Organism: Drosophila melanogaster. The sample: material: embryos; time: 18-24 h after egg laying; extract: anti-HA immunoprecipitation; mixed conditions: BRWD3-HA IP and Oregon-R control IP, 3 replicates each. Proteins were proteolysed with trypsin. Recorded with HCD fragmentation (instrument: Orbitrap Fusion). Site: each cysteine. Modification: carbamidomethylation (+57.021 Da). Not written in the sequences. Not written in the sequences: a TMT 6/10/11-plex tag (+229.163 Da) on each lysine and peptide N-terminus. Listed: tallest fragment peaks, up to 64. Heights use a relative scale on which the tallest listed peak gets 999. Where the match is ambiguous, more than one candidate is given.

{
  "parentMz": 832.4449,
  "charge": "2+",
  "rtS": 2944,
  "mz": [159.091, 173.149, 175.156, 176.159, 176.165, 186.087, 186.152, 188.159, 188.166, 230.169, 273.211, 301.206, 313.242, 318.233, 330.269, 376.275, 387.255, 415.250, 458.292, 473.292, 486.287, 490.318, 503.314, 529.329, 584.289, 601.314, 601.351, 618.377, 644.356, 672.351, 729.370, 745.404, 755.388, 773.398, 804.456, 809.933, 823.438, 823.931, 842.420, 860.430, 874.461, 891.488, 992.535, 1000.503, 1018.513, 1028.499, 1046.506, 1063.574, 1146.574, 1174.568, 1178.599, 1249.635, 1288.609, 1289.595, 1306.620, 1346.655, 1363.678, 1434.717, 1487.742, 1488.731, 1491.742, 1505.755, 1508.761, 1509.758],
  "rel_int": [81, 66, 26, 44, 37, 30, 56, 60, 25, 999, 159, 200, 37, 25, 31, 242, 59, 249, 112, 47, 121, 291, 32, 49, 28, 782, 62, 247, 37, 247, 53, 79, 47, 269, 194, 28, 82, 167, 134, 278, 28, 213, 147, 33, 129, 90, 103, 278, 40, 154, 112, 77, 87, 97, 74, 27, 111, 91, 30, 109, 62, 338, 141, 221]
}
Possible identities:
  ANADATSWQNK: 99%
Molecular formula: C66[13C]8H116N18[15N]2O23; Theoretical neutral mass: 1662.8731 Da; Bond coverage: 10 of 10; Order not shown by the fragments: none
Matched peaks: 159.091 -> W immonium, 186.087 -> internal-NA, 230.169 -> whole tag, 273.211 -> a1, 301.206 -> b1, 376.275 -> y1, 387.255 -> a2, 415.250 -> b2, 458.292 -> a3, 473.292 -> y2-NH3, 486.287 -> b3, 490.318 -> y2, 584.289 -> b4-NH3, 601.314 -> b4, 601.351 -> y3-NH3, 618.377 -> y3, 644.356 -> a5, 672.351 -> b5, 745.404 -> a6, 755.388 -> b6-H2O, 773.398 -> b6, 804.456 -> y4, 823.438 -> precursor-H2O++, 823.931 -> precursor-NH3++, 842.420 -> b7-H2O, 860.430 -> b7, 874.461 -> y5-NH3, 891.488 -> y5, 992.535 -> y6, 1018.513 -> a8, 1028.499 -> b8-H2O, 1046.506 -> b8, 1063.574 -> y7, 1146.574 -> a9, 1174.568 -> b9, 1178.599 -> y8, 1249.635 -> y9, 1288.609 -> b10, 1346.655 -> y10-NH3, 1363.678 -> y10